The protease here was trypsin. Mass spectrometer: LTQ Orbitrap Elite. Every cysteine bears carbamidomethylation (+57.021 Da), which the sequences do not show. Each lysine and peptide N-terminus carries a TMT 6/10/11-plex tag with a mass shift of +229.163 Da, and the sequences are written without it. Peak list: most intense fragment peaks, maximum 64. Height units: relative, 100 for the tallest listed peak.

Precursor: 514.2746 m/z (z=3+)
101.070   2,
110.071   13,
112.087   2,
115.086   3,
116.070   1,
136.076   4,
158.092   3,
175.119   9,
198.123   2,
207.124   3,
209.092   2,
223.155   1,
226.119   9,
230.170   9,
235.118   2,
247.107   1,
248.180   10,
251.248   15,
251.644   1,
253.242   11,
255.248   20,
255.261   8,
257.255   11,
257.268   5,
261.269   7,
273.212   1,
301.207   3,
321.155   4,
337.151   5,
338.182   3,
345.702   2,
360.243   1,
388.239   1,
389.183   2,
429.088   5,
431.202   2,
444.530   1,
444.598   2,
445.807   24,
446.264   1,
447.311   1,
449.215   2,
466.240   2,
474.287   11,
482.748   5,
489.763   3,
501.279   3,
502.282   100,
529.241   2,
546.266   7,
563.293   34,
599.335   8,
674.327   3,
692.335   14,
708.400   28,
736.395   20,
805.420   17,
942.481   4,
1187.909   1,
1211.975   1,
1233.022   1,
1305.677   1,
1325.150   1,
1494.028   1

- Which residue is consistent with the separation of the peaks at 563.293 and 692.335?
  The gap equals 129.042 and corresponds to glutamate (E), which has a residue mass of 129.043.

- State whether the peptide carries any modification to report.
  No, none to report.

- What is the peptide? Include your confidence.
  ASGGPHIEPQYR (99%)

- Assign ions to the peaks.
  175.119 [y1]; 338.182 [y2]; 466.240 [y3]; 563.293 [y4]; 692.335 [y5]; 805.420 [y6]; 942.481 [y7]; 301.207 [b1]; 388.239 [b2]; 502.282 [b4]; 599.335 [b5]; 736.395 [b6]; 489.763 [b8++]; 158.092 [y1-NH3]; 321.155 [y2-NH3]; 449.215 [y3-NH3]; 546.266 [y4-NH3]; 674.327 [y5-H2O]; 273.212 [a1]; 360.243 [a2]; 474.287 [a4]; 708.400 [a6]; 198.123 [int PQ-CO]; 207.124 [int PH-CO]; 226.119 [int PQ]; 235.118 [int PH]; 389.183 [int PQY]; 101.070 [imm(Q)]; 110.071 [imm(H)]; 112.087 [imm(R-NH3)]; 136.076 [imm(Y)]; 230.170 [whole tag]

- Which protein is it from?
  NADH dehydrogenase [ubiquinone] 1 beta subcomplex subunit 2, mitochondrial (A0A3Q2GP45), residues 30 to 41.

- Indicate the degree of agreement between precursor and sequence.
  The theoretical value, m/z 514.2738, yields a relative error of +1.5 ppm.

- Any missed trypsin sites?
  No site was missed.

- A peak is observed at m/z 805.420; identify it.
  m/z: 805.420 | Ion: y6 | Description: the last 6 residues (IEPQYR), charge 1+